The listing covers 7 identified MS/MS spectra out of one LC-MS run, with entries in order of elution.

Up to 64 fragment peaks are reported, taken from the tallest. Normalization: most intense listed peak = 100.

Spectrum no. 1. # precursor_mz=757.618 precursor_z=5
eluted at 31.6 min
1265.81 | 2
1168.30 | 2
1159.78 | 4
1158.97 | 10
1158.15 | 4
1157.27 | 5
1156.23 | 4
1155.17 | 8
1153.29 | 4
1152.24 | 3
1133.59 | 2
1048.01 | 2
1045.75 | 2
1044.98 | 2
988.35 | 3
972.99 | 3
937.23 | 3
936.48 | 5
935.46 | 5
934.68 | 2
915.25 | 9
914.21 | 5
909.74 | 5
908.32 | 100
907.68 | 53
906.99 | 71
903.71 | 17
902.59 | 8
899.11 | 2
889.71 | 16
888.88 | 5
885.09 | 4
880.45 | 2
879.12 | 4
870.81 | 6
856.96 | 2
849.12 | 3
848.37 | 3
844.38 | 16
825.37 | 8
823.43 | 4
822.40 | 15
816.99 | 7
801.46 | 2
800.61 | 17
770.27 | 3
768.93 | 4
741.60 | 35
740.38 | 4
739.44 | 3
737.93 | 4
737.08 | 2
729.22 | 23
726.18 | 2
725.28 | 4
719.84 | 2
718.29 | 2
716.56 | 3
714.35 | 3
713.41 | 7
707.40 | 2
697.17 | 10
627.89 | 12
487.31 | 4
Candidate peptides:
1. [TMTpro]-SEGEDK[TMTpro]PQSEGK[TMTpro]PASQAK[TMTpro]PESQPR: very likely
Theoretical neutral mass: 3783.0545 Da
Protein match: Transcription elongation factor A protein-like 5 (TCEAL5, Q5H9L2)
Organism: Homo sapiens
Neutral mass: 3783.054 Da
Explained peaks: 487.31 y4 | 713.41 y6 | 800.61 y12(2+) | 697.17 y14(3+) | 1153.29 y16(2+) | 1265.81 y18(2+) | 844.38 y18(3+) | 707.40 b4 | 822.40 b5 | 627.89 b6(2+) | 729.22 b12(3+) | 714.35 y6 13C | 823.43 b5 13C

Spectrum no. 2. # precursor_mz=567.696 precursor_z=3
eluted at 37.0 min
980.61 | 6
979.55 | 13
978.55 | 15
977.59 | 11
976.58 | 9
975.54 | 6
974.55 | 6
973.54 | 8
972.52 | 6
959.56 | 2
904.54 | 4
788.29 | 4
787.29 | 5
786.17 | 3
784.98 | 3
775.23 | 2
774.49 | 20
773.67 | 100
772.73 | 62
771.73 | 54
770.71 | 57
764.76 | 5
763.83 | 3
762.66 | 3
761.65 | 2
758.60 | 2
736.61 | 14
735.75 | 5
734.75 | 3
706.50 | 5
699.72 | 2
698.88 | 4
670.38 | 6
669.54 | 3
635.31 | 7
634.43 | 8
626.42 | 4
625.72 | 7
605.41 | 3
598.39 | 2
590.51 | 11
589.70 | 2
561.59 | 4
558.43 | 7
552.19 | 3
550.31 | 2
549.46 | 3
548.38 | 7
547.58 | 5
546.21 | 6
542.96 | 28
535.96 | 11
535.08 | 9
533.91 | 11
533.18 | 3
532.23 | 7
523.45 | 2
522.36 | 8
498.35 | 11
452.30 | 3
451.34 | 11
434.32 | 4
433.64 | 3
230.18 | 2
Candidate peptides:
1. [TMTpro]-EK[TMTpro]EALAK[TMTpro]: very likely
Theoretical neutral mass: 1700.0654 Da
Protein match: Rootletin (CROCC, Q5TZA2)
Organism: Homo sapiens
Neutral mass: 1700.066 Da
Explained peaks: 451.34 y1 | 522.36 y2 | 706.50 y4 | 634.43 y6(2+) | 498.35 b3(2+) | 533.91 b4(2+) | 590.51 b5(2+) | 977.59 b3-H2O | 978.55 b3-NH3 | 452.30 y1 13C | 523.45 y2 13C

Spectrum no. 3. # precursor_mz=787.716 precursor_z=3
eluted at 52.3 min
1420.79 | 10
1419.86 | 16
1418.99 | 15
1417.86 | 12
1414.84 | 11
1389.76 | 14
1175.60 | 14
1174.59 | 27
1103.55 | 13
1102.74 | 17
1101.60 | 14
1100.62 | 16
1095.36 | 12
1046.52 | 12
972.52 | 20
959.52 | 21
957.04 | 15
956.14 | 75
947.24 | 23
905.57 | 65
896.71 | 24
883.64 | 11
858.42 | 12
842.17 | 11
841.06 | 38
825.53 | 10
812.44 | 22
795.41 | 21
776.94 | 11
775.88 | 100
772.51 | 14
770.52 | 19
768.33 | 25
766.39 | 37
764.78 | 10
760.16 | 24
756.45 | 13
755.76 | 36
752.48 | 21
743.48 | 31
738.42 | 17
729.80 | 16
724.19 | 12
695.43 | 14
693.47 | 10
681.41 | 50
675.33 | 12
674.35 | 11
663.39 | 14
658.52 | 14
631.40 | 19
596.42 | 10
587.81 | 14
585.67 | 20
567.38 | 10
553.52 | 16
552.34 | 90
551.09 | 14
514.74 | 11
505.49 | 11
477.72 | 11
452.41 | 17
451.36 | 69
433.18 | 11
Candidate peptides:
1. [TMTpro]-QYFDTSQSQC[Carbamidomethyl]METK[TMTpro]: near certain
Theoretical neutral mass: 2360.1274 Da
Protein match: Zinc transporter ZIP12 (SLC39A12, Q504Y0)
Organism: Homo sapiens
Neutral mass: 2360.126 Da
Explained peaks: 451.36 y1 | 552.34 y2 | 681.41 y3 | 812.44 y4 | 972.52 y5 | 1100.62 y6 | 658.52 y8(2+) | 752.48 y10(2+) | 883.64 y12(2+) | 596.42 b2 | 743.48 b3 | 858.42 b4 | 959.52 b5 | 1046.52 b6 | 1174.59 b7 | 587.81 b7(2+) | 631.40 b8(2+) | 1389.76 b9 | 695.43 b9(2+) | 841.06 b11(2+) | 905.57 b12(2+) | 956.14 b13(2+) | 663.39 y3-H2O | 795.41 y4-NH3 | 766.39 b10-H2O(2+) | 452.41 y1 13C | 553.52 y2 13C | 1175.60 b7 13C

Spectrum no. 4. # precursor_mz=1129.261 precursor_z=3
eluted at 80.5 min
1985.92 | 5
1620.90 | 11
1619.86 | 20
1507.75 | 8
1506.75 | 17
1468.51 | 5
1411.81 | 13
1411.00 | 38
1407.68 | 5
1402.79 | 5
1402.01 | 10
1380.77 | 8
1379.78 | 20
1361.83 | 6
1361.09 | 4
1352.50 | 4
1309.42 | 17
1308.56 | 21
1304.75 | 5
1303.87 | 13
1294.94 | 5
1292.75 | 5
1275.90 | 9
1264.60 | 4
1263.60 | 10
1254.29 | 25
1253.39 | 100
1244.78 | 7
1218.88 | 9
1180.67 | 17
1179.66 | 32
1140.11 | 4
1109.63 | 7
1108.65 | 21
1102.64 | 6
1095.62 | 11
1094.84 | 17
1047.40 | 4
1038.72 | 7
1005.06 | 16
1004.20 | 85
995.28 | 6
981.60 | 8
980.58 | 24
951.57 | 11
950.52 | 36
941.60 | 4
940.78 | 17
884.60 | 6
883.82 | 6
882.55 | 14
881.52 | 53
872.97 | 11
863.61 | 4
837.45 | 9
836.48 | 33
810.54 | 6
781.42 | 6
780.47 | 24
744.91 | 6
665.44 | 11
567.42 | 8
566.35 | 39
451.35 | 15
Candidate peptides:
1. [TMTpro]-TSETINPTDGSVIC[Carbamidomethyl]QVSLAQVTDVDK[TMTpro]: near certain
Theoretical neutral mass: 3384.7580 Da
Protein match: Cytosolic 10-formyltetrahydrofolate dehydrogenase (ALDH1L1, O75891)
Organism: Homo sapiens
Neutral mass: 3384.761 Da
Explained peaks: 451.35 y1 | 566.35 y2 | 665.44 y3 | 780.47 y4 | 881.52 y5 | 980.58 y6 | 1108.65 y7 | 1179.66 y8 | 1292.75 y9 | 1379.78 y10 | 940.78 y14(2+) | 1218.88 y20(2+) | 1275.90 y21(2+) | 836.48 b5 | 950.52 b6 | 1263.60 b9 | 1407.68 b11 | 1506.75 b12 | 1619.86 b13 | 810.54 b13(2+) | 1004.20 b16(2+) | 1253.39 b21(2+) | 1303.87 b22(2+) | 1361.09 b23(2+) | 1411.00 b24(2+) | 1468.51 b25(2+) | 863.61 y5-H2O | 1038.72 b17-H2O(2+) | 1402.01 b24-H2O(2+) | 567.42 y2 13C | 781.42 y4 13C | 837.45 b5 13C | 882.55 y5 13C | 951.57 b6 13C | 981.60 y6 13C | 1109.63 y7 13C | 1180.67 y8 13C | 1264.60 b9 13C | 1380.77 y10 13C | 1507.75 b12 13C | 1620.90 b13 13C

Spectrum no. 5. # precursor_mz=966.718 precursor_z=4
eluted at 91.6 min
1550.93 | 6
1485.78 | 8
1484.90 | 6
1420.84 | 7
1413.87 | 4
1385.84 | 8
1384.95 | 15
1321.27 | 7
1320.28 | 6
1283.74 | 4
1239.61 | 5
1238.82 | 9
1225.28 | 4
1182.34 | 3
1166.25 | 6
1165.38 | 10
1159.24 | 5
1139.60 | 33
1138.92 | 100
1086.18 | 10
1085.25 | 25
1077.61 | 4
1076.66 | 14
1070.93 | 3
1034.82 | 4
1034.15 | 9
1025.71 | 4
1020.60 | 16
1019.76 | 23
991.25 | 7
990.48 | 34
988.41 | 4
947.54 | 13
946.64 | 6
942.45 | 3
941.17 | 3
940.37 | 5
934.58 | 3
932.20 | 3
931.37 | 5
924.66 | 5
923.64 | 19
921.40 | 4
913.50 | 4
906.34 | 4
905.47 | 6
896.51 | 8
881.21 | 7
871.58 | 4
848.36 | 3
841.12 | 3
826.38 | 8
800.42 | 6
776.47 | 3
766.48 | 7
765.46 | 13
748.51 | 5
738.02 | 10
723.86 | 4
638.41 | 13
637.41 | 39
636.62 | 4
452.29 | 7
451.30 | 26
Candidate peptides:
1. [TMTpro]-VPDITEC[Carbamidomethyl]K[TMTpro]EEDIMC[Carbamidomethyl]M[Oxidation]YEAEMQWK[TMTpro]: very likely
2. [TMTpro]-VPDITEC[Carbamidomethyl]K[TMTpro]EEDIM[Oxidation]C[Carbamidomethyl]MYEAEMQWK[TMTpro]: long shot
Too few site-determining ions to place the modification firmly.
Theoretical neutral mass: 3862.8418 Da
Protein match: NADH dehydrogenase [ubiquinone] 1 beta subcomplex subunit 10 (NDUFB10, O96000)
Organism: Homo sapiens
Neutral mass: 3862.843 Da
Explained peaks (top candidate): 451.30 y1 | 637.41 y2 | 765.46 y3 | 896.51 y4 | 1025.71 y5 | 848.36 y10(2+) | 776.47 b8(2+) | 841.12 b9(2+) | 1019.76 b12(2+) | 1085.25 b13(2+) | 1165.38 b14(2+) | 1238.82 b15(2+) | 1320.28 b16(2+) | 1384.95 b17(2+) | 1484.90 b19(2+) | 748.51 y3-NH3 | 452.29 y1 13C | 638.41 y2 13C | 766.48 y3 13C

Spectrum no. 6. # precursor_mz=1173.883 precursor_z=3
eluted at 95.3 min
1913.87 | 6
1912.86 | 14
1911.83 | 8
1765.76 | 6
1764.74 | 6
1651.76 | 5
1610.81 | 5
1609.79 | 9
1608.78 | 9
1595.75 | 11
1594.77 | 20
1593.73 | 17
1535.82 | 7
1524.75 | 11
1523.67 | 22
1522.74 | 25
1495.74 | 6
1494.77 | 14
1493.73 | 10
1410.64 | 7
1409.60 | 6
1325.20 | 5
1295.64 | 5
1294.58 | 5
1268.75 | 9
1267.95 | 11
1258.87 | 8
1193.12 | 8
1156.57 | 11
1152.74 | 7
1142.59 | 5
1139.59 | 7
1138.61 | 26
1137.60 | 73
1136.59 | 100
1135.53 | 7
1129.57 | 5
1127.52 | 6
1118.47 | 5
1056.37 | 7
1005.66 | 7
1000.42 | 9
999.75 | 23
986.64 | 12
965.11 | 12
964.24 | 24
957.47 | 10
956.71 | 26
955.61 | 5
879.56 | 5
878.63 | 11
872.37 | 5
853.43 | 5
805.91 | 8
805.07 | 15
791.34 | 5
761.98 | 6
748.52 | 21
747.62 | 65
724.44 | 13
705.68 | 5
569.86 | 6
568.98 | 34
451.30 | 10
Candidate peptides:
1. [TMTpro]-EFYQC[Carbamidomethyl]DFDIAGNFDPM[Oxidation]IPDAEC[Carbamidomethyl]LK[TMTpro]: near certain
Theoretical neutral mass: 3518.6330 Da
Protein match: Histidine--tRNA ligase, cytoplasmic (HARS1, P12081)
Organism: Homo sapiens
Neutral mass: 3518.627 Da
Explained peaks: 451.30 y1 | 724.44 y3 | 853.43 y4 | 1136.59 y7 | 568.98 y7(2+) | 1493.73 y10 | 747.62 y10(2+) | 1608.78 y11 | 805.07 y11(2+) | 878.63 y12(2+) | 964.24 y14(2+) | 999.75 y15(2+) | 1056.37 y16(2+) | 872.37 b4 | 1294.58 b7 | 1409.60 b8 | 1522.74 b9 | 761.98 b9(2+) | 1593.73 b10 | 1764.74 b12 | 1911.83 b13 | 956.71 b13(2+) | 1129.57 b6-H2O | 1494.77 a9 | 1137.60 y7 13C | 1295.64 b7 13C | 1523.67 b9 13C | 1594.77 b10 13C | 1609.79 y11 13C | 1765.76 b12 13C

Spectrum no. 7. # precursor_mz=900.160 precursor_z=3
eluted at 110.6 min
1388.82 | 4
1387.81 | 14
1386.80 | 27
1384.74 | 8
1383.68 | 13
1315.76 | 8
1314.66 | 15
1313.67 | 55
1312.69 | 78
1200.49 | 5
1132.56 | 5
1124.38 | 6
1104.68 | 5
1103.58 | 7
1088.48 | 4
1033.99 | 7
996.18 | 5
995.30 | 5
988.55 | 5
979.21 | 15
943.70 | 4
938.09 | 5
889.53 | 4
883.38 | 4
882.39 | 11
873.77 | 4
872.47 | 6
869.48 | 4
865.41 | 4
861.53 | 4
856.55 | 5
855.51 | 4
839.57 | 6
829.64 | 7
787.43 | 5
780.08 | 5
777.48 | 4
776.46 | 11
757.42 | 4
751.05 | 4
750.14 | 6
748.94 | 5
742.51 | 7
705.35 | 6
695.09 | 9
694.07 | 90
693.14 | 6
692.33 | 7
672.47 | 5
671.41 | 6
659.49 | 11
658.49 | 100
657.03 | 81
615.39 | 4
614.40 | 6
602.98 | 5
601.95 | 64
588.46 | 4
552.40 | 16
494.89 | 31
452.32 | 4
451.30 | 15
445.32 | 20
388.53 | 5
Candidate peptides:
1. [TMTpro]-DDAVALVDVIAPPDFVLDSPIGR: very likely
Theoretical neutral mass: 2697.4550 Da
Protein match: Peroxisomal acyl-coenzyme A oxidase 3 (ACOX3, O15254)
Organism: Homo sapiens
Neutral mass: 2697.458 Da
Explained peaks: 757.42 y7 | 856.55 y8 | 1312.69 y12 | 657.03 y12(2+) | 1383.68 y13 | 692.33 y13(2+) | 748.94 y14(2+) | 705.35 b4 | 776.46 b5 | 889.53 b6 | 445.32 b6(2+) | 988.55 b7 | 494.89 b7(2+) | 1103.58 b8 | 552.40 b8(2+) | 601.95 b9(2+) | 658.49 b10(2+) | 1386.80 b11 | 694.07 b11(2+) | 742.51 b12(2+) | 861.53 a6 | 777.48 b5 13C | 1104.68 b8 13C | 1313.67 y12 13C | 1384.74 y13 13C | 1387.81 b11 13C

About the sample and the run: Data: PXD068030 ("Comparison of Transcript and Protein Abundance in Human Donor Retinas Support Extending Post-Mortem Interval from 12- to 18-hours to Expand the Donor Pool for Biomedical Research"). Sample from Homo sapiens. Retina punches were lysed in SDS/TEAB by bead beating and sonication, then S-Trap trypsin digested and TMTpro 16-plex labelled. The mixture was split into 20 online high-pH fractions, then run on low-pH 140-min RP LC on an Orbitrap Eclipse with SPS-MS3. Digestion was done with trypsin. Which instrument and fragmentation? Orbitrap Eclipse and CID. The fragment scans are low resolution (about ±0.5 m/z).